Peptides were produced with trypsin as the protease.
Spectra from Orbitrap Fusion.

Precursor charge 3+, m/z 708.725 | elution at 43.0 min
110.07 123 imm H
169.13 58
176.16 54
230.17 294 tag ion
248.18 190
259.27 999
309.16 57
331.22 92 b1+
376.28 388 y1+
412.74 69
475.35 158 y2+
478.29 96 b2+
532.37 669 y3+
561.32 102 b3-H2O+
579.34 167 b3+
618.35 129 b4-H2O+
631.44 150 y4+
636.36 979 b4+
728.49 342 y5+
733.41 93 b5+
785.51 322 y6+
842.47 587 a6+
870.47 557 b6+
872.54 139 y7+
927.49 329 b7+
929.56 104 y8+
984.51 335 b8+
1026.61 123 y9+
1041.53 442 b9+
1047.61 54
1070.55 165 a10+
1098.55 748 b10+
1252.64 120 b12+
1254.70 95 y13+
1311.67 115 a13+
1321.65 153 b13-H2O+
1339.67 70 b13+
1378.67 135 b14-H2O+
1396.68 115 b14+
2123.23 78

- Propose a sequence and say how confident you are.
  (tmt)-TFTGPHGGGGPGSGPVGVK(tmt)
Certainty: very high

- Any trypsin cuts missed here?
  Count: 0.

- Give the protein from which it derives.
  Probable glycine dehydrogenase (decarboxylating) subunit 2 (gcvPB, P54377), residues 274 to 292.

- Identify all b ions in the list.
  b1, b2, b3, b4, b5, b6, b7, b8, b9, b10, b12, b13 and b14.

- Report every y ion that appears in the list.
  y1, y2, y3, y4, y5, y6, y7, y8, y9 and y13.